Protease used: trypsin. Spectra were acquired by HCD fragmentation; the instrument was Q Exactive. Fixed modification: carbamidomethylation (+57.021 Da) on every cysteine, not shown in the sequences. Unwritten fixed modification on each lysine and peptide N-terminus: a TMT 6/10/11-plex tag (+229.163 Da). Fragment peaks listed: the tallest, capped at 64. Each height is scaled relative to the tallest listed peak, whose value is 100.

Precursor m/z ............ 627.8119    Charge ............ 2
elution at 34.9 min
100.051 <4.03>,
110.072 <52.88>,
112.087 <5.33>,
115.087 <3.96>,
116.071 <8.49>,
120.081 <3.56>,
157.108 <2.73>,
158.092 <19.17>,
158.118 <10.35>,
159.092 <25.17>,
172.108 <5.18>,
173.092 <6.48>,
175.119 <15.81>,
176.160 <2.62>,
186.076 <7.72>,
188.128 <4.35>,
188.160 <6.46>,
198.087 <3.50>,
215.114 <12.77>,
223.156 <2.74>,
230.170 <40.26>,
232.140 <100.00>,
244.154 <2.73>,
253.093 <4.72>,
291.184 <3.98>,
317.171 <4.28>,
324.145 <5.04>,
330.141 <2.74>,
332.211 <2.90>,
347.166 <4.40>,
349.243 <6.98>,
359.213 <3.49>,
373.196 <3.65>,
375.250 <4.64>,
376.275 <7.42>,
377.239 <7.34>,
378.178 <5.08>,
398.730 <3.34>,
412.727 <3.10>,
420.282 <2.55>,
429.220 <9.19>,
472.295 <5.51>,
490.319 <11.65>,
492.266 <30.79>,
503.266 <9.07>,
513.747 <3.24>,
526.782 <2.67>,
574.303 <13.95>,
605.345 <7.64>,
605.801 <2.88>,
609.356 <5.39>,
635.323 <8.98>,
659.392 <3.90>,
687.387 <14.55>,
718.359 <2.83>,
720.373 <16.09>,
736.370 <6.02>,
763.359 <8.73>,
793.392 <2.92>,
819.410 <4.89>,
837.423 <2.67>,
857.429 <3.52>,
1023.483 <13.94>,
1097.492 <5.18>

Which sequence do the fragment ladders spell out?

Neutral precursor mass: 1253.609 Da, from m/z 627.8119 at charge 2+.

Series: y; read from: C-terminus; start: water plus a proton (19.018):
y1 175.119: +156.101 = R
y2 232.140: +57.021 = G
y3 347.166: +115.026 = D
y 763.359: +416.193 = a gap of unknown composition
Remainder from the last y ion to MH+: 491.26 = a gap, perhaps D + F, or M + M, after taking off the terminal +229.16

b series, N-terminal residue first, counted from a proton (1.007):
b1 377.239: +376.232 = F with the terminal +229.16
b2 492.266: +115.027 = D
b3 635.323: +143.057 = E(+14.02)
b4 736.370: +101.047 = T
b5 837.423: +101.053 = T
b 1023.483: +186.060 = a gap, perhaps W, or A + D, or E + G
Delta (MH+ - H2O - last b): 213.12 = a gap, perhaps G + R, or N + V

The complement of y 347.166 lies 71.03 from b 837.423: A

Sequence matched: FDE[+14.0157]TTADGR (theoretical mass 1253.609 Da).

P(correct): 0.90
Interpreted peaks: 112.087 [imm(R-17)], 120.081 [imm(F)], 157.108 [y1-18], 158.092 [y1-17], 173.092 [internal TA], 175.119 [y1], 215.114 [y2-17], 230.170 [intact tag], 232.140 [y2], 330.141 [y3-17], 347.166 [y3], 349.243 [a1], 377.239 [b1], 492.266 [b2], 635.323 [b3], 718.359 [b4-18], 736.370 [b4], 763.359 [y7], 819.410 [b5-18], 837.423 [b5], 1023.483 [b7]